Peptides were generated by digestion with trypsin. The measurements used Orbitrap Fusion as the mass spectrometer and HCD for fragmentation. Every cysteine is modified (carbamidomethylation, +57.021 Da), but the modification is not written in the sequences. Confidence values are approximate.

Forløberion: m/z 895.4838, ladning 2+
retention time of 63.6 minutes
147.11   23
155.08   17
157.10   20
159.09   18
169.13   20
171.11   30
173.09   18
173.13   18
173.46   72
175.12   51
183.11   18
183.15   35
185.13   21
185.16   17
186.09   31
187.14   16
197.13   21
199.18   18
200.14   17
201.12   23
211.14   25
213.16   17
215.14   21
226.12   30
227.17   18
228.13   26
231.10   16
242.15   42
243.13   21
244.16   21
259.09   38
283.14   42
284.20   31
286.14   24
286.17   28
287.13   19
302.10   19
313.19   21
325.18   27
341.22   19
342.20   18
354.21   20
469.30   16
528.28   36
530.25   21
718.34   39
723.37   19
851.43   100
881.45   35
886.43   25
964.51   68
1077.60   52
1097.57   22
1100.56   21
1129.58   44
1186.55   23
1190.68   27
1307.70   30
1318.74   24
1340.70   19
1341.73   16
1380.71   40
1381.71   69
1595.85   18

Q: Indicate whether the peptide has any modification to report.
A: None to report.

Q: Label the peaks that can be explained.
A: 175.12 y1, 723.37 y6, 851.43 y8, 964.51 y9, 1077.60 y10, 1190.68 y11, 1318.74 y12, 186.09 b2, 287.13 b3, 242.15 int. LGA, 284.20 int. LLG

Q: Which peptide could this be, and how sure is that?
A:
1) GQTGQQLLLGAYASLNR | 0.99

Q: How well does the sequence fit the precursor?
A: The m/z should be 895.4814 in theory, so the error is +2.7 ppm.

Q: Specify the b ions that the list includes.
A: b2 and b3.

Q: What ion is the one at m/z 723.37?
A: The peak at m/z 723.37 is assigned to y6, which represents the last 6 residues (YASLNR), charge 1+.

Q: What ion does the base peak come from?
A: The identity of the m/z 851.43 peak is y8: the last 8 residues (GAYASLNR), charge 1+.